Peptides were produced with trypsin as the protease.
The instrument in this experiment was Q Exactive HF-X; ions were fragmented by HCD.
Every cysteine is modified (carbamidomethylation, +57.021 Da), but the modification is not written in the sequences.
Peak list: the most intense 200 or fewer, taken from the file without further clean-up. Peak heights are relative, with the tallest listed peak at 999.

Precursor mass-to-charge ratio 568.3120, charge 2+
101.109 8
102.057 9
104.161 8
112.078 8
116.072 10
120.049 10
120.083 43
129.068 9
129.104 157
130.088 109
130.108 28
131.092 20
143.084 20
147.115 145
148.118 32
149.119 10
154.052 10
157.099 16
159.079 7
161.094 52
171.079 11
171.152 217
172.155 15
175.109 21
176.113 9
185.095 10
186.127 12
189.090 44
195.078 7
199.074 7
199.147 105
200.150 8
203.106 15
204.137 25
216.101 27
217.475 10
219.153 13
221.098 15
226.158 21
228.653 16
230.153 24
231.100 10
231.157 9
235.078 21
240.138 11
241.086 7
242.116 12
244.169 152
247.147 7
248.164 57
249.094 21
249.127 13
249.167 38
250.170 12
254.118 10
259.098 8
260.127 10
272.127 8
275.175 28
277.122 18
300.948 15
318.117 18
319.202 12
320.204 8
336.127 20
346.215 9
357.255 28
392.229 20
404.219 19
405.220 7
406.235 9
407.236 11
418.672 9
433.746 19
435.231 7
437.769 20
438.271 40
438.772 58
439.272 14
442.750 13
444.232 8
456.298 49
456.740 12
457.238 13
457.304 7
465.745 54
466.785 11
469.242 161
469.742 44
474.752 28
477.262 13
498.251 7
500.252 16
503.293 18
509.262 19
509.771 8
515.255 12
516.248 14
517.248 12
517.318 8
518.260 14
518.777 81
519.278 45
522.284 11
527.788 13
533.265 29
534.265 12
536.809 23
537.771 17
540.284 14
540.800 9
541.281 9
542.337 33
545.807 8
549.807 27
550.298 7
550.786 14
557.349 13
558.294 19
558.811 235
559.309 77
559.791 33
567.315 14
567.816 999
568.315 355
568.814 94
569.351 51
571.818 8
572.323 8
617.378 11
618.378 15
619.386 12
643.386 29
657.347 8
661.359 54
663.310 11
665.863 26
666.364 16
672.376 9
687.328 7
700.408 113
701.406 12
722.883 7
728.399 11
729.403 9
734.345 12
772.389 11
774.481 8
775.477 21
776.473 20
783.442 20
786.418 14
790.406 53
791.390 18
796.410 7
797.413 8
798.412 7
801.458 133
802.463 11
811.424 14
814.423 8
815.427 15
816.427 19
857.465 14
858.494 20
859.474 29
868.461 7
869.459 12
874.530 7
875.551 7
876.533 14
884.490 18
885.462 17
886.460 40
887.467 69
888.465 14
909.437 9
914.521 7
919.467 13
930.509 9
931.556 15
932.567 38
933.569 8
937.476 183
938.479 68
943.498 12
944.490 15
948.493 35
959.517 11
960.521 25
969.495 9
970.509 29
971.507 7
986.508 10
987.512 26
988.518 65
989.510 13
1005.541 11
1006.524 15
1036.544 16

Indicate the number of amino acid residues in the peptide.
Residue count: 10.

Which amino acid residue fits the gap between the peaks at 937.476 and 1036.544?
gap=99.068; residue=valine (V); residue mass=99.068

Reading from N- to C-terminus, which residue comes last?
Lysine (K).

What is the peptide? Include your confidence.
VVFEKEEAGK [near certain, 99%]

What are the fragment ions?
568.315 (precursor 2+), 171.152 (a2), 937.476 (y8), 469.242 (y8 2+), 129.104 (y1-H2O), 147.115 (y1), 130.088 (y1-NH3), 199.147 (b2), 568.814 (precursor 2+ M+1), 518.777 (y9 2+), 938.479 (y8 M+1), 661.359 (y6), 790.406 (y7), 519.278 (y9 2+ M+1), 469.742 (y8 2+ M+1), 120.083 (immonium F), 148.118 (y1 M+1), 533.265 (y5), 130.108 (y1-H2O M+1), 275.175 (y3), 204.137 (y2), 131.092 (y1-NH3 M+1), 404.219 (y4), 1036.544 (y9), 172.155 (a2 M+1), 919.467 (y8-H2O), 534.265 (FEKE internal), 186.127 (y2-H2O), 515.255 (y5-H2O), 772.389 (y7-H2O), 346.215 (b3), 102.057 (immonium E), 509.771 (y9-H2O 2+), 101.109 (immonium K), 200.150 (b2 M+1), 405.220 (FEK internal)
Likely co-fragmented peptide: TSM(ox)TGTGQLPK, charge 2, m/z 568.79; its peaks: 189.090 (b2), 244.169 (y2), 336.127 (b3), 357.255 (y3), 542.337 (y5), 643.386 (y6), 700.408 (y7), 801.458 (y8), 948.493 (y9)